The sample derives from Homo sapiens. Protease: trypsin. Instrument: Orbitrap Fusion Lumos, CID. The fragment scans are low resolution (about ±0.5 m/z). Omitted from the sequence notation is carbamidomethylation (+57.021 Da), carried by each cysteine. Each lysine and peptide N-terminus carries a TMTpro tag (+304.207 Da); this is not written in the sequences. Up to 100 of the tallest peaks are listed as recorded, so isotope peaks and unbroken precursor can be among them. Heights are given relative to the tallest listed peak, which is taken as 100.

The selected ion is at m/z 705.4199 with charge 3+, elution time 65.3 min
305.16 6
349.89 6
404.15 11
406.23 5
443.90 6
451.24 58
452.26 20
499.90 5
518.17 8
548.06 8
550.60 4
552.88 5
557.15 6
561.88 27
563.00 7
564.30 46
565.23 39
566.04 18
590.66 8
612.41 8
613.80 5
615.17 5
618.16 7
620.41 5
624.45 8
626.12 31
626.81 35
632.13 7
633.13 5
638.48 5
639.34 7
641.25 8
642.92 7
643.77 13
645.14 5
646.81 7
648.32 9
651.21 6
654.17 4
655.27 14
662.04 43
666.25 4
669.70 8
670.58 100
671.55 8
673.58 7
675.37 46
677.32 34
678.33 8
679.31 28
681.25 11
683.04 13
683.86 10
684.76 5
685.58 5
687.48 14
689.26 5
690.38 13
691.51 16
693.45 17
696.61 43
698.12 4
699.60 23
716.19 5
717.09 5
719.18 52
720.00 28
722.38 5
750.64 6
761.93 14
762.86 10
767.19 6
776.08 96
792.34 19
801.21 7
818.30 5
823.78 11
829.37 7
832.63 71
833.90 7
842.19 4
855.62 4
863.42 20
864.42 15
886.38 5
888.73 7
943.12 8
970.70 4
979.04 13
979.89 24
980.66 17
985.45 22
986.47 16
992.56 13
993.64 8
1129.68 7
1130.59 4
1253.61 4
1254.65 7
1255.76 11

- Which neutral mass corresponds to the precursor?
  (m/z − 1.00728) × 3 = 2113.238 Da.

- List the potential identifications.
  VNPTLGVHEADLLK
Conf.: very strong, 99%

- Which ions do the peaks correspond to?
  b1: 404.15
y1: 451.24
y1 isotope: 452.26
b2: 518.17
b8++: 561.88
y2: 564.30
b3: 615.17
b9++: 626.81
y9++: 643.77
b10++: 662.04
y3: 677.32
y3 isotope: 678.33
b11++: 719.18
b12++: 776.08
y4: 792.34
b5: 829.37
b13++: 832.63
y5: 863.42
b6: 886.38
b7: 985.45
b7 isotope: 986.47
y6: 992.56
y6 isotope: 993.64

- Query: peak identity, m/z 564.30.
  The annotation at m/z 564.30 is y2, which stands for the last 2 residues (LK), charge 1+.

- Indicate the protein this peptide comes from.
  NAD(P) transhydrogenase, mitochondrial (NNT, Q13423), residues 133 to 146.

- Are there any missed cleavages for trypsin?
  None present.